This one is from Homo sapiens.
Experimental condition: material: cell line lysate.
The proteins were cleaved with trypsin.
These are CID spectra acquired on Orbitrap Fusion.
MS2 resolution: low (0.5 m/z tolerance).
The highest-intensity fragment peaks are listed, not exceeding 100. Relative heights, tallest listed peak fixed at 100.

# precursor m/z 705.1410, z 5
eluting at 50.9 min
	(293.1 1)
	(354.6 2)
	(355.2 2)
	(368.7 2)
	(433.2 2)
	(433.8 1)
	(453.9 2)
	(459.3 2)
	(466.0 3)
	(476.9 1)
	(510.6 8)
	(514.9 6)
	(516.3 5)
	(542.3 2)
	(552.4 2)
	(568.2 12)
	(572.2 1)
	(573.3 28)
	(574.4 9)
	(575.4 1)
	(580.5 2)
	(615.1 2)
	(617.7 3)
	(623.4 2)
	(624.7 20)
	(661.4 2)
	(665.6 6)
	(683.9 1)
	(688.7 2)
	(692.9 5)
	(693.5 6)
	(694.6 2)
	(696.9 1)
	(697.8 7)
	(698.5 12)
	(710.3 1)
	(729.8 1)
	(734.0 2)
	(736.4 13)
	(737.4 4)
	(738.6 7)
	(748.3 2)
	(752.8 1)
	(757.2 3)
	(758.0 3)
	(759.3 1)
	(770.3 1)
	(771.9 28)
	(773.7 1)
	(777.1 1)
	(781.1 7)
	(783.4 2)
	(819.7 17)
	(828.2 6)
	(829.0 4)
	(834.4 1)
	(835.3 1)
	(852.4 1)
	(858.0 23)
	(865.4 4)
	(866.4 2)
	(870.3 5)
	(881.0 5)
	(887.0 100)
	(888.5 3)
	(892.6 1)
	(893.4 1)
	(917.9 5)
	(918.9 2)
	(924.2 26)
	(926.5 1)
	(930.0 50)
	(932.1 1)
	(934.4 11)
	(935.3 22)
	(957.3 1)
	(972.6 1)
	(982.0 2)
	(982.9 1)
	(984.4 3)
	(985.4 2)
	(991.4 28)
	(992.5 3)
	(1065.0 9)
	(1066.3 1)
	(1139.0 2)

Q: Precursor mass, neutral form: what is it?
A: 3520.669 Da = 5 × (m/z − 1.00728).

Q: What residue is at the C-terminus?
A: Arginine [R].

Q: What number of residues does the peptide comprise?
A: 29 residues.

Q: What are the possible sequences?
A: (tmt)-ATGGGYESDDAYHNAELFFLDIHNIHVMR
ID confidence: 0.99
Also possible: none

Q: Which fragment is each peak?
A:
  453.9 y7^2+
  568.2 y9^2+
  624.7 y10^2+
  771.9 y12^2+
  828.2 y13^2+
  516.3 b4
  573.3 b5
  736.4 b6
  865.4 b7
  991.4 b17^2+
  888.5 y7-H2O
  934.4 b16^2+ or b8-H2O
  574.4 b5 isotope
  737.4 b6 isotope
  866.4 b7 isotope

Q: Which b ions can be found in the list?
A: b4, b5, b6, b7 and b17.

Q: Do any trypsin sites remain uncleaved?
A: No site was missed.

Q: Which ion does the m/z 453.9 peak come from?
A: At m/z 453.9 the ion is y7^2+, which denotes the last 7 residues (HNIHVMR), charge 2+.